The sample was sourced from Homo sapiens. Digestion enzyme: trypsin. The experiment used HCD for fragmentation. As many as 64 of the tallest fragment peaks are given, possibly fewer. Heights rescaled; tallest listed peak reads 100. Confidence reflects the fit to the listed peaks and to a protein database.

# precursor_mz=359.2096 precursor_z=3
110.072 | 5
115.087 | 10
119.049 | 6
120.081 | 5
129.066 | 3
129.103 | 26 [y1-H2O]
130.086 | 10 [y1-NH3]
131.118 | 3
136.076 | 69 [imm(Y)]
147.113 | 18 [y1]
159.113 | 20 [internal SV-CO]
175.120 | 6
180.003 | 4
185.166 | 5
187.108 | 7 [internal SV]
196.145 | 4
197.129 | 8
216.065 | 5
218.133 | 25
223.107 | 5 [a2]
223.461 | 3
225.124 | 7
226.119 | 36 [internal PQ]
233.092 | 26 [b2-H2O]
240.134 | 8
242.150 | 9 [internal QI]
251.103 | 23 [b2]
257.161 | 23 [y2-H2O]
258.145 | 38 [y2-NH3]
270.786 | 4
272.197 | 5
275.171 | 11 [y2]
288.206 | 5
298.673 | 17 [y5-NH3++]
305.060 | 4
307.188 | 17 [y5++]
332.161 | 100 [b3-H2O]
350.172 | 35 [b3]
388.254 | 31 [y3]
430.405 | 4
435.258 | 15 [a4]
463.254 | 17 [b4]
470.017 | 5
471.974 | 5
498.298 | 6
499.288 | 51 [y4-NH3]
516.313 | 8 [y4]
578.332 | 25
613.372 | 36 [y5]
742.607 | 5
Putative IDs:
- YSVIPQIQK [very high]
Molecular formula: C50H82N12O14
Mass error: -0.3 ppm
Bonds covered: 7 of 8
Protein match: F-box only protein 4 (FBXO4, Q9UKT5)
Residues: 273-281